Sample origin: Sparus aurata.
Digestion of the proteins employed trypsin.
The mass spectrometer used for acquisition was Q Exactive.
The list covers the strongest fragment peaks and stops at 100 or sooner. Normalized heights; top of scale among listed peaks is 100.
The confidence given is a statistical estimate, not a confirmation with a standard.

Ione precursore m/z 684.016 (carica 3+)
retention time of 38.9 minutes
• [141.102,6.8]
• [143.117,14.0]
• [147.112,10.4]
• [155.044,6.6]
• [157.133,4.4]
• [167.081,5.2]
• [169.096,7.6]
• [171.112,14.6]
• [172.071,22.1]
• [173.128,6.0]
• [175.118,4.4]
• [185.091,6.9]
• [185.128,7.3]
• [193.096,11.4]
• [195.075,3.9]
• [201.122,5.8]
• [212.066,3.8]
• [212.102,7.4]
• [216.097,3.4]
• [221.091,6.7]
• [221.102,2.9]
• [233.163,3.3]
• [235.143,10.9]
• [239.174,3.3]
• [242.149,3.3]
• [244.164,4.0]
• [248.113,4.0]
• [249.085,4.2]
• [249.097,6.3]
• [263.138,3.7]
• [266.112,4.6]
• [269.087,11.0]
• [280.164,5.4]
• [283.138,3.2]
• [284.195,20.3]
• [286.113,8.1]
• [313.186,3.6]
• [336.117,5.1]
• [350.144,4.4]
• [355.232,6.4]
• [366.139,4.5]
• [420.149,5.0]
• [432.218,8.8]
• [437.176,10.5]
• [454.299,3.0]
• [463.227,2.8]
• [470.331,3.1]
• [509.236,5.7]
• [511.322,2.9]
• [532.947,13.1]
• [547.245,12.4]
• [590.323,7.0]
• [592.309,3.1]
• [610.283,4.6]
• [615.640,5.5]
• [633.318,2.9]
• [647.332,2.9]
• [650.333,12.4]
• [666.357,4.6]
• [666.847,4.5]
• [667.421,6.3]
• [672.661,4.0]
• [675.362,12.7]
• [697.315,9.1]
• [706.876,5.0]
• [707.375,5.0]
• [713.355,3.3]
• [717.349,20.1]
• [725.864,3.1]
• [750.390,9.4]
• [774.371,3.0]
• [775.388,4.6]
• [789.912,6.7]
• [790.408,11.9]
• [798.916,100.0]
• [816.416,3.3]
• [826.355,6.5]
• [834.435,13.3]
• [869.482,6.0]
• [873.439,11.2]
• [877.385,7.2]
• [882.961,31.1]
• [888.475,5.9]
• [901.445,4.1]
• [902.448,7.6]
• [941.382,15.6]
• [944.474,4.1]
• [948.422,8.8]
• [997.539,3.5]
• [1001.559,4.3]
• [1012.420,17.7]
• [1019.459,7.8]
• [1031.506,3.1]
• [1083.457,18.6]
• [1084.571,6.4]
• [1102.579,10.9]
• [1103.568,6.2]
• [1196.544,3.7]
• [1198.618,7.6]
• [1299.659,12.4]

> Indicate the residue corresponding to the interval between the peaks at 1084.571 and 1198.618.
Observed 114.047, residue mass 114.043, matched to asparagine (N).

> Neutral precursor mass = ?
2049.026 Da, i.e. (m/z − 1.00728) × 3.

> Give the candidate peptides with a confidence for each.
GNNPAPSITNSQSDRGPPLK
ID confidence: near certain

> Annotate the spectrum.
798.916 → y15^2
882.961 → y17^2
172.071 → b2
834.435 → y16^2
1299.659 → y12
650.333 → y12^2
790.408 → y15-NH3^2
269.087 → b3-NH3
437.176 → b5-NH3
147.112 → y1
750.390 → y14^2
286.113 → b3
1198.618 → y11
789.912 → y15-H2O^2
155.044 → b2-NH3
1084.571 → y10
667.421 → y6
869.482 → y8
707.375 → y13^2 13C
706.876 → y13^2
366.139 → b4-NH3
997.539 → y9
283.138 → NPA internal
454.299 → y4
511.322 → y5